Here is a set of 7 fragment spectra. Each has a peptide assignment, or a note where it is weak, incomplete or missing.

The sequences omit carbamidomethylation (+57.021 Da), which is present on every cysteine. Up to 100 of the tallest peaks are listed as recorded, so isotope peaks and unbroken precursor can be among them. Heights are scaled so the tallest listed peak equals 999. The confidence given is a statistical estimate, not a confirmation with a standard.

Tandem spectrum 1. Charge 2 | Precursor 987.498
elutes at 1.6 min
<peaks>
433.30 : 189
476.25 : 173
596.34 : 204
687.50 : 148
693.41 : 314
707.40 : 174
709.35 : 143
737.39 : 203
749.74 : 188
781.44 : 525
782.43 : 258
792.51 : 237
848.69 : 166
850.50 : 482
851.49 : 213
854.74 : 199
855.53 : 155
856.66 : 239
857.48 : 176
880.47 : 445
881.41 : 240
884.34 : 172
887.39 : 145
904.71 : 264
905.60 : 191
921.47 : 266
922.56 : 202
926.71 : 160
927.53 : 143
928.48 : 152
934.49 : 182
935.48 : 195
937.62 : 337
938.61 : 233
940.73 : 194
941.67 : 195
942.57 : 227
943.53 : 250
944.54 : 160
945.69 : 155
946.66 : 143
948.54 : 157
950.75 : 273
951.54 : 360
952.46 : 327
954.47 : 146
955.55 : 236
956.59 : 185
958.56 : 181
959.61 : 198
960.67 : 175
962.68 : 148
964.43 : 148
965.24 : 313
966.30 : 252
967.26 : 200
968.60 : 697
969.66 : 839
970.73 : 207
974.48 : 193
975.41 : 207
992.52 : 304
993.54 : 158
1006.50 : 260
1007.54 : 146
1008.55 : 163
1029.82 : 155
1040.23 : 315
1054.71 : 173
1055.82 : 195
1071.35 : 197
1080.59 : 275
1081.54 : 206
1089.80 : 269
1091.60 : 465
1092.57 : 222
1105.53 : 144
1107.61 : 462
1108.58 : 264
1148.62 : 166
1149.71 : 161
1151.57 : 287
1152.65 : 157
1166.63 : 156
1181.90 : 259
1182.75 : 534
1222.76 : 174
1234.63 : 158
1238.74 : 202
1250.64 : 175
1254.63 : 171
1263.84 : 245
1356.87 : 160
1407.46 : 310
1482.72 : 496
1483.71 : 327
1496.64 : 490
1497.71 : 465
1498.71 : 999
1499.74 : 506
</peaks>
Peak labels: {"476.25": "b4+", "709.35": "y7+", "850.50": "b7-NH3+", "851.49": "b7-NH3+ 13C", "937.62": "y9+", "948.54": "b8-H2O+", "1008.55": "y10+", "1107.61": "y11+", "1108.58": "y11+ 13C", "1148.62": "b10-H2O+", "1166.63": "b10+", "1254.63": "y12+", "1498.71": "y14+", "1499.74": "y14+ 13C"}
Interpretation: FLSQPFFVAEVFTGSP[Oxidation]GK (very weak); alternatively FLSQP[Oxidation]FFVAEVFTGSPGK (very weak)
Too few site-determining ions to place the modification firmly.

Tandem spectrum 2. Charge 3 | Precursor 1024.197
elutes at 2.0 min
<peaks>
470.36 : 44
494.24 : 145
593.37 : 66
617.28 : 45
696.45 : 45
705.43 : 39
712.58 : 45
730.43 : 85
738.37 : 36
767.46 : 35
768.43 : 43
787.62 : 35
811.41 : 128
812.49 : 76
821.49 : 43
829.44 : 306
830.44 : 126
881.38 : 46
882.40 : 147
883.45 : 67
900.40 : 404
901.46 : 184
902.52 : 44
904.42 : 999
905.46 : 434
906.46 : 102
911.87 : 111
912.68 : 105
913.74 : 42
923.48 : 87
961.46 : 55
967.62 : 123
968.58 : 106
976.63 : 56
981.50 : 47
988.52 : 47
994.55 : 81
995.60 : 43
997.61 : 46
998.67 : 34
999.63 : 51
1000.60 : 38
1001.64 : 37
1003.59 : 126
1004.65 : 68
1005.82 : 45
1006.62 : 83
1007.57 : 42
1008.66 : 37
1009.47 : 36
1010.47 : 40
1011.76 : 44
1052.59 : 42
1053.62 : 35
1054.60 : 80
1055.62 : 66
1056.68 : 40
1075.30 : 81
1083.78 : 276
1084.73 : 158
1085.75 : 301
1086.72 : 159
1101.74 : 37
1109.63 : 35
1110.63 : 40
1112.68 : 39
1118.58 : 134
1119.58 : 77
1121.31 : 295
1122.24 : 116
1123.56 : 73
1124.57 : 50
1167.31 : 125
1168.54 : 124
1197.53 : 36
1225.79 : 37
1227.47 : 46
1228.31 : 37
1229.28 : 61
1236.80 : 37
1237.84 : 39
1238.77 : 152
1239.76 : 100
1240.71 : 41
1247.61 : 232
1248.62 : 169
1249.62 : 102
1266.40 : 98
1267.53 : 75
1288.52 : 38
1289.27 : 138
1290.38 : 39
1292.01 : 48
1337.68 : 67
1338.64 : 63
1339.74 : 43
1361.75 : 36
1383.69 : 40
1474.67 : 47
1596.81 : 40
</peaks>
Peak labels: {"494.24": "y4+", "593.37": "y5+", "617.28": "b6+", "730.43": "b7+", "811.41": "b8-H2O+", "812.49": "b8-H2O+ 13C", "829.44": "b8+", "830.44": "b8+ 13C", "882.40": "b9-H2O+", "883.45": "b9-H2O+ 13C", "900.40": "b9+", "901.46": "b9+ 13C", "904.42": "y8+", "905.46": "y8+ 13C", "911.87": "b18++", "967.62": "b19-H2O++", "976.63": "b19++", "997.61": "b10+", "998.67": "b10+ 13C", "1003.59": "y9+", "1004.65": "y9+ 13C", "1083.78": "b21++", "1085.75": "y20++", "1110.63": "b11+", "1118.58": "y10+", "1119.58": "y10+ 13C", "1121.31": "y21++", "1247.61": "y11+", "1248.62": "y11+ 13C", "1383.69": "b14+", "1474.67": "y13+"}
Interpretation: DTGTIEIVAPLSGEIVNIEDVPDVVFAEK via the M+1 peak (strong)
Modifications: none
Order not shown by the fragments: D1-E6, S12-E14, I15-V16, N17-I18, P22-V24, F26-K29

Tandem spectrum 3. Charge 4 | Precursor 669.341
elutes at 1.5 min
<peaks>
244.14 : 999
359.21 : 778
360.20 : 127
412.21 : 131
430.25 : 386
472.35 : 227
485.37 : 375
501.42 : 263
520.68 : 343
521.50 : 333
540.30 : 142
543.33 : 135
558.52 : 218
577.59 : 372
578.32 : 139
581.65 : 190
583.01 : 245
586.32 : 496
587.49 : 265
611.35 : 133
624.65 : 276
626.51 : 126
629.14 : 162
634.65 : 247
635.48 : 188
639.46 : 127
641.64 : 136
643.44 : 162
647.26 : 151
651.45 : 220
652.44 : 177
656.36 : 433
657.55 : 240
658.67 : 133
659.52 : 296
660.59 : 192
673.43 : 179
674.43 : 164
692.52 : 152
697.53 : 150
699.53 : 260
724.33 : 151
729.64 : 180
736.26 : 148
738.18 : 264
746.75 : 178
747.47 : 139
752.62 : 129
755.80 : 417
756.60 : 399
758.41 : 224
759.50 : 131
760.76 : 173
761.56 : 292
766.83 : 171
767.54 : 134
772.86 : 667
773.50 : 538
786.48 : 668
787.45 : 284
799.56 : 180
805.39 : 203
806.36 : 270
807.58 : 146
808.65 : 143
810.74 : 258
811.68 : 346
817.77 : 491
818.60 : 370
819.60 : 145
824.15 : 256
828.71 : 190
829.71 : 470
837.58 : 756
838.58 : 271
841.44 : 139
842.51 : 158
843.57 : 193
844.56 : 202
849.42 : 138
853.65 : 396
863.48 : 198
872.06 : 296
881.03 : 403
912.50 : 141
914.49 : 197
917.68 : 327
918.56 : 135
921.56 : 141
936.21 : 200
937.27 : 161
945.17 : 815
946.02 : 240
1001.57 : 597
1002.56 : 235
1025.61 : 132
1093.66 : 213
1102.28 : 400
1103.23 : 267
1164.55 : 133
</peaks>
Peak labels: {"244.14": "y2+", "359.21": "y3+", "360.20": "y3+ 13C", "430.25": "b4+", "472.35": "y4+", "485.37": "b9++", "520.68": "b10++", "577.59": "b11++", "586.32": "y5+", "656.36": "b6+", "657.55": "b6+ 13C", "673.43": "y6+", "699.53": "b13++", "755.80": "b14++", "761.56": "y13++", "786.48": "y7+", "787.45": "y7+ 13C", "817.77": "y14++", "829.71": "y22+++", "837.58": "b15++", "841.44": "b8+", "853.65": "y15++", "881.03": "b16++", "914.49": "y8+", "917.68": "y16++", "945.17": "b17++", "1001.57": "y9+", "1002.56": "y9+ 13C", "1102.28": "b20++", "1164.55": "y10+"}
Interpretation: STLKPEGQQALDQ[Deamidated]LYSQLSNLDPK (moderate); alternatively STLKPEGQQ[Deamidated]ALDQLYSQLSNLDPK (very weak); alternatively STLKPEGQ[Deamidated]QALDQLYSQLSNLDPK (very weak)
Too few site-determining ions to place the modification firmly.

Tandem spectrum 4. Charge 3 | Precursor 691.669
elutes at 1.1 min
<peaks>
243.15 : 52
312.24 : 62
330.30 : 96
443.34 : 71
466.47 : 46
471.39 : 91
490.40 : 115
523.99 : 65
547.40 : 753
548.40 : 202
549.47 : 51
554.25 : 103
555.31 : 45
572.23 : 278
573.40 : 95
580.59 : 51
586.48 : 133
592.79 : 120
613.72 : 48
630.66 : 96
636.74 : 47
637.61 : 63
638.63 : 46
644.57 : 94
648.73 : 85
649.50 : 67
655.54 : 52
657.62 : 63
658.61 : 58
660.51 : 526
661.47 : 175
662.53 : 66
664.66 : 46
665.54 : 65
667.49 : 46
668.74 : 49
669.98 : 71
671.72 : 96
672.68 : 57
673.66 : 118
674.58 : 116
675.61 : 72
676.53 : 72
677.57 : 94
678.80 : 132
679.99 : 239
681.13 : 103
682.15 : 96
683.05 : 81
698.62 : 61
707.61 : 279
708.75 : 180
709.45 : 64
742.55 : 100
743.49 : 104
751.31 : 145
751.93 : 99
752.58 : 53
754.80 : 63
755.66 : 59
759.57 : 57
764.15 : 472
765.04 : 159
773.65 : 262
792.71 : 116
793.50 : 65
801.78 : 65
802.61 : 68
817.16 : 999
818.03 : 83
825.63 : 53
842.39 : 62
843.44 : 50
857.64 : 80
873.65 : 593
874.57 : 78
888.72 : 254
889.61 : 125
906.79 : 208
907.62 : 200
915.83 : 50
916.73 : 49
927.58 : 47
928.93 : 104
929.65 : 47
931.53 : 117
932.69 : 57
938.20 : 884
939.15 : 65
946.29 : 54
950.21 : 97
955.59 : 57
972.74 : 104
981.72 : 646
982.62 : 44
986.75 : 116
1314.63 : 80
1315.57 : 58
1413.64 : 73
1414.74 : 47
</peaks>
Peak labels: {"243.15": "b2+", "466.47": "y9++", "471.39": "b4+", "490.40": "y4+", "547.40": "y5+", "548.40": "y5+ 13C", "554.25": "b5-H2O+", "555.31": "b5-H2O+ 13C", "572.23": "b5+ or b10++", "660.51": "y6+", "661.47": "y6+ 13C", "707.61": "b13++", "742.55": "y7-NH3+ or y14-H2O++", "751.31": "y14++", "759.57": "y7+", "764.15": "b14++", "792.71": "b15++", "857.64": "y16-H2O++ or y8-NH3+", "906.79": "b17++", "927.58": "b8+", "931.53": "y9+", "932.69": "y9+ 13C", "950.21": "b18++", "1314.63": "b12+", "1315.57": "b12+ 13C", "1413.64": "b13+", "1414.74": "b13+ 13C"}
Interpretation: VE[Methyl]VETPEENTGDVIGDLSR (moderate); alternatively VEVE[Methyl]TPEENTGDVIGDLSR (very weak)
Too few site-determining ions to place the modification firmly.

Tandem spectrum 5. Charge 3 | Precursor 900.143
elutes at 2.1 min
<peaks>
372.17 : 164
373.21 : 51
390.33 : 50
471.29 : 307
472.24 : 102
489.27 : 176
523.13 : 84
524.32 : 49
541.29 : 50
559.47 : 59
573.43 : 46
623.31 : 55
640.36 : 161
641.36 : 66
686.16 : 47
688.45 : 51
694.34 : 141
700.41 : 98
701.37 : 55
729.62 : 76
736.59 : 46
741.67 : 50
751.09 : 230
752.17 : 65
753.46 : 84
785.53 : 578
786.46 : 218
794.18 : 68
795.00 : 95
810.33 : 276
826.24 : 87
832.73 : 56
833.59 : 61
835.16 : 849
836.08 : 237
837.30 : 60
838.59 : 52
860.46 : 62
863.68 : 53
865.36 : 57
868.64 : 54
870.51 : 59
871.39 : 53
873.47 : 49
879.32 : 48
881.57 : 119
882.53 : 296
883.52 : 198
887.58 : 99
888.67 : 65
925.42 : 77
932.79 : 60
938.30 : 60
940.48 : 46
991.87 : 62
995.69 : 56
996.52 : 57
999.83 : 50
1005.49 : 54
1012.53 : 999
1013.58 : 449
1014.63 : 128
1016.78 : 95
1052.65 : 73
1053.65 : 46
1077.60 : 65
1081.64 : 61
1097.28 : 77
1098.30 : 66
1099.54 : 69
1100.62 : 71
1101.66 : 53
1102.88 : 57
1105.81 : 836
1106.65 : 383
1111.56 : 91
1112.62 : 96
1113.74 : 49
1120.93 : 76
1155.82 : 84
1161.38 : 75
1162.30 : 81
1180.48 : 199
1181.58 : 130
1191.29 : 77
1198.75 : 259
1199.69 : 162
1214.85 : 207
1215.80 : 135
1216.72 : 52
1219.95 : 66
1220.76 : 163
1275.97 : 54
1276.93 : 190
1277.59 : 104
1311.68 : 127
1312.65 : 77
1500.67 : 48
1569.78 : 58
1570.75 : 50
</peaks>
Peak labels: {"372.17": "b3-H2O+", "373.21": "b3-H2O+ 13C", "390.33": "b3+", "471.29": "b4-H2O+", "489.27": "b4+", "559.47": "y5+", "688.45": "y6+", "694.34": "b13++", "700.41": "b6+", "701.37": "b6+ 13C", "751.09": "b14++", "785.53": "y7+", "786.46": "y7+ 13C", "835.16": "b16-H2O++", "881.57": "y8-H2O+", "882.53": "y8-NH3+", "883.52": "y8-NH3+ 13C", "887.58": "y16++", "925.42": "b9+", "996.52": "b10+", "1012.53": "y9+", "1013.58": "y9+ 13C", "1105.81": "y21++", "1111.56": "y10+", "1198.75": "y11+", "1199.69": "y11+ 13C", "1276.93": "b24++", "1311.68": "y12+", "1312.65": "y12+ 13C", "1500.67": "b14+", "1569.78": "b15-H2O+", "1570.75": "b15-H2O+ 13C"}
Interpretation: [Acetyl]-LFSVPNPGAAEDFLSVINPESLVIK (strong)
Modifications: acetylation on the N-terminus
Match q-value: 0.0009
Order not shown by the fragments: L1-S3, P5-N6, P7-A9, E11-F13, I17-N18, S21-I24

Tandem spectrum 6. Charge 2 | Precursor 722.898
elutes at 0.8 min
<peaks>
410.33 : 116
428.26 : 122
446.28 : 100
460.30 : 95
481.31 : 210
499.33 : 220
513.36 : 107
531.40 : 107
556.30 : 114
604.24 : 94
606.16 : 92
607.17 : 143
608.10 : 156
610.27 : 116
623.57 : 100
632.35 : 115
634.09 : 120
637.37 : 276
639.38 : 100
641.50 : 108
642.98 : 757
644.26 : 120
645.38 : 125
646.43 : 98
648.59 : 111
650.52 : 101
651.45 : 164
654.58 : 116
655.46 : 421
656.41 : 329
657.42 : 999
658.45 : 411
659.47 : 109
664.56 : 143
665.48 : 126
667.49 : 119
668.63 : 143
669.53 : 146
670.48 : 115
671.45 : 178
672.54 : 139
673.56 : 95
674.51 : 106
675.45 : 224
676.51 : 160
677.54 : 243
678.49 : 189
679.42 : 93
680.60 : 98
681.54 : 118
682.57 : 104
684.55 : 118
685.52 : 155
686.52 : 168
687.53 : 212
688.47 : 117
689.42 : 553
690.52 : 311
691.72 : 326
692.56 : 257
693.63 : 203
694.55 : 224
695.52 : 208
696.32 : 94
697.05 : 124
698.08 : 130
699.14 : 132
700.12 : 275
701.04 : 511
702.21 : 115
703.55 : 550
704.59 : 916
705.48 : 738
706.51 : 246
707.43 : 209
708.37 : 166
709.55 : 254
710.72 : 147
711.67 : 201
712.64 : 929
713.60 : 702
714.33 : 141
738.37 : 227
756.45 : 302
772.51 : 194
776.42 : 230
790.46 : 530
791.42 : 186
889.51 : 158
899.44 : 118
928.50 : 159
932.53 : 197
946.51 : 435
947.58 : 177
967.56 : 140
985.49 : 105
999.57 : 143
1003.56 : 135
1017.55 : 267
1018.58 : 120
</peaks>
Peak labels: {"428.26": "b5+", "460.30": "y4+", "481.31": "b6-H2O+", "499.33": "b6+", "513.36": "y5-H2O+", "531.40": "y5+", "556.30": "b7+", "632.35": "y6+", "637.37": "b8-H2O+", "655.46": "b8+", "689.42": "y7+", "690.52": "y7+ 13C", "756.45": "b9+", "790.46": "y8+", "791.42": "y8+ 13C", "889.51": "y9+", "946.51": "y10+", "947.58": "y10+ 13C", "967.56": "b12-H2O+", "985.49": "b12+", "1017.55": "y11+", "1018.58": "y11+ 13C"}
Interpretation: AALTAAGVTGTAS[Formyl]VVK (strong)
Modifications: formylation on S13
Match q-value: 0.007
Order not shown by the fragments: A1-A5, S13-K16

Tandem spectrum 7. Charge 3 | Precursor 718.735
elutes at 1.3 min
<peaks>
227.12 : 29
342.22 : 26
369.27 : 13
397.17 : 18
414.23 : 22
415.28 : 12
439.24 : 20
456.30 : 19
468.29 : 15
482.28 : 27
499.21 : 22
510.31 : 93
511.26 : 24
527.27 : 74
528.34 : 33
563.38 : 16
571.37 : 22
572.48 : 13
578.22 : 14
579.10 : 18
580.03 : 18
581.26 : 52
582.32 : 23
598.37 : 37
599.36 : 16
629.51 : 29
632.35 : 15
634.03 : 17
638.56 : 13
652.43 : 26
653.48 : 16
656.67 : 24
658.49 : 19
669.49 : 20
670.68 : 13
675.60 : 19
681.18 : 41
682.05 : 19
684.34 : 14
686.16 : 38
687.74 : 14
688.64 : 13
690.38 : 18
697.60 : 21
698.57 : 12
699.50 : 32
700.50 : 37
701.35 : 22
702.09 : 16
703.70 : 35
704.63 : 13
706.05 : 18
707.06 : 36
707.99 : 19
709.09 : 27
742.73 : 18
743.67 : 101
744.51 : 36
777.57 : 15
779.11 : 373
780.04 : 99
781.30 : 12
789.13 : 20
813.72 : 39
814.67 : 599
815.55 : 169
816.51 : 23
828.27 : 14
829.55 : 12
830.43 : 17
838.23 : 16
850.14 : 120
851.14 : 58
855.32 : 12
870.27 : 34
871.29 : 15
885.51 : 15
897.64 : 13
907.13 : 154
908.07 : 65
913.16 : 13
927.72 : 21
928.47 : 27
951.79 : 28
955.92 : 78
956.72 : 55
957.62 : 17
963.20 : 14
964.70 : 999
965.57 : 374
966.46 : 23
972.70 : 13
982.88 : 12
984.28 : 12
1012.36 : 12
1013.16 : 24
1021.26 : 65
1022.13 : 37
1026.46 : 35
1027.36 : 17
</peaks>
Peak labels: {"227.12": "b2+", "342.22": "b3+", "439.24": "b4-NH3+", "510.31": "b5-NH3+", "511.26": "b5-NH3+ 13C", "527.27": "b5+", "528.34": "b5+ 13C", "571.37": "y5+", "581.26": "b6-NH3+", "582.32": "b6-NH3+ 13C", "598.37": "b6+", "599.36": "b6+ 13C", "629.51": "y12++", "669.49": "b7+", "686.16": "y13++", "699.50": "y6+", "743.67": "y14++", "779.11": "y15++", "814.67": "y16++", "850.14": "y17++", "907.13": "y18++", "964.70": "y19++", "1021.26": "y20++"}
Interpretation: LLDNAAADLTAISGQ[Deamidated]KPLITK (strong)
Modifications: deamidation on Q15
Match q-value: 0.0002
Order not shown by the fragments: T10-Q15, P17-K21

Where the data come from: The study profiles the proteome of Salmonella enterica serovar Typhimurium cells infected with the giant phage SPN3US. It compares them with an uninfected culture at 20 minutes post infection. Each sample's gel lane was cut into six slices that were analysed separately. Protease used: trypsin. Tandem mass spectra were obtained on LTQ Orbitrap Velos. Fragment tolerance: 0.5 m/z.